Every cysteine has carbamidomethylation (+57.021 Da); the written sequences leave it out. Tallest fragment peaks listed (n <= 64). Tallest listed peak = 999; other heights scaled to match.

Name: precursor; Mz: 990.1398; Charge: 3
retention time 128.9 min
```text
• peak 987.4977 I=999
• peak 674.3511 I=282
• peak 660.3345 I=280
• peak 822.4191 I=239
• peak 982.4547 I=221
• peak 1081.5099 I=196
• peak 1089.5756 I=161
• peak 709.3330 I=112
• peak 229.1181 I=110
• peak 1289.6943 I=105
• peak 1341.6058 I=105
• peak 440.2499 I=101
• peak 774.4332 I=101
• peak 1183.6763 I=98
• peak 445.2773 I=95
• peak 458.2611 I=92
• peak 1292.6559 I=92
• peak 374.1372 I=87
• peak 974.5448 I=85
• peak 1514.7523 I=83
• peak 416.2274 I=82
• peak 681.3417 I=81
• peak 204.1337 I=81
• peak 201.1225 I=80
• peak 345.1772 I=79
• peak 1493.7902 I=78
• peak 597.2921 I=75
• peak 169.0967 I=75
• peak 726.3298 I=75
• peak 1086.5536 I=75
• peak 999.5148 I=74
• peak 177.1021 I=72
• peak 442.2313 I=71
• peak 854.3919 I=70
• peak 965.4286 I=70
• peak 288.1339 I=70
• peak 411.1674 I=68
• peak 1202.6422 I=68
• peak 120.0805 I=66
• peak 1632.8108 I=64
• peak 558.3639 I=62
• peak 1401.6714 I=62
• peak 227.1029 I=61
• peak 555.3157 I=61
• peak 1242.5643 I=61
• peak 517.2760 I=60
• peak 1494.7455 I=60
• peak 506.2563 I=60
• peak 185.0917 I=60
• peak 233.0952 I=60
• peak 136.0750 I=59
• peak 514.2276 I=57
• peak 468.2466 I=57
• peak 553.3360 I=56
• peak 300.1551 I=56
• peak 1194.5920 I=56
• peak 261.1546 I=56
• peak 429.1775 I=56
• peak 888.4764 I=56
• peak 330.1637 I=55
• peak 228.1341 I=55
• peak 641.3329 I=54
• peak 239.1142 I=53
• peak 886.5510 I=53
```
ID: EMPALGEEEQQVINGEQVPELMTHLF (confidence 90%)
Mods: none | Chemical formula: C129H202N32O44S2 | Error: -0.6 ppm | Backbone bonds with an ion: 7 of 25 | Termini: one end was not made by the enzyme | Order not fixed by the main ion series: E1-A4, L5-V12, N14-Q17, P19-M22, H24-F26
Peak identities: imm(F) = 120.0805; a2 = 233.0952; internal LGE = 300.1551; b4-H2O = 411.1674; y3 = 416.2274; b4 = 429.1775; internal PALGE = 468.2466; y4 = 517.2760; internal PELMTH = 709.3330; y8 = 987.4977; y9 = 1086.5536; b12 = 1341.6058; y13 = 1514.7523

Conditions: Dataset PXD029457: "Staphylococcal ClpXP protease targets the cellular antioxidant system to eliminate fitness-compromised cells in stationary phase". The biological source of the sample is Staphylococcus aureus. The digesting enzyme was trypsin. What were the spectra measured on? Orbitrap Fusion Lumos.